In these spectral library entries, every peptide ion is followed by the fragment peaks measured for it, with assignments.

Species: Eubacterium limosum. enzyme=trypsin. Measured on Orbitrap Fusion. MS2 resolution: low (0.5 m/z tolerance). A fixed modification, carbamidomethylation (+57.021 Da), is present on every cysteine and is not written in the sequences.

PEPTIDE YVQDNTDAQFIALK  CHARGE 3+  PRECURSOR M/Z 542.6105
* 251.1,13
* 260.2,11 [y2]
* 331.3,31 [y3]
* 360.4,15 [y6 2+]
* 361.3,16
* 395.8,19 [y7 2+]
* 396.5,13
* 403.9,93
* 410.0,23 [b7-H2O 2+]
* 418.9,20 [b7 2+]
* 444.4,31 [y4]
* 445.5,26
* 453.5,14 [y8 2+]
* 454.4,41 [b8 2+]
* 500.6,20
* 507.4,32
* 509.5,50 [b9-H2O 2+]
* 518.5,25 [b9 2+]
* 524.8,11
* 531.0,99
* 582.8,11 [b10-H2O 2+]
* 591.6,100 [y5]
* 592.4,41 [y5 M+1]
* 620.3,12 [b5]
* 639.6,15 [b11-H2O 2+]
* 648.3,19 [b11 2+]
* 649.0,21
* 673.6,23 [y12-H2O 2+]
* 674.7,11
* 675.4,11
* 682.7,17 [y12 2+]
* 684.1,51 [b12 2+]
* 719.5,36 [y6]
* 720.5,13 [y6 M+1]
* 721.3,10
* 731.7,22 [b13-H2O 2+ or y13 2+]
* 740.7,38 [b13 2+]
* 790.6,23 [y7]
* 806.5,29
* 836.4,21 [b7]
Match probability: 99%

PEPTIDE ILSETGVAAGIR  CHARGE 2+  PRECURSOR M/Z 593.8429
* 199.1,8 [a2]
* 345.3,7 [y3]
* 355.1,22
* 356.1,6
* 416.3,14 [y4]
* 443.3,12 [b4]
* 455.3,10
* 469.9,20
* 480.7,8 [y10 2+]
* 487.4,15 [y5]
* 488.3,7
* 496.3,9
* 516.6,10
* 518.4,15
* 526.3,9 [b5-H2O]
* 527.7,7
* 537.2,9
* 541.2,32
* 541.8,11
* 552.4,15
* 558.4,18
* 559.3,8
* 563.4,9
* 567.6,63
* 568.8,8
* 571.5,13
* 575.6,16
* 578.6,15
* 584.0,15
* 585.0,100 [parent-H2O 2+]
* 586.2,7
* 643.4,12 [y7]
* 644.8,11
* 682.3,8 [b7-H2O]
* 744.5,14 [y8]
* 774.6,7
* 938.6,8
* 960.6,42 [y10]
* 961.6,20 [y10 M+1]
* 1012.5,7 [b11]
Match probability: 99%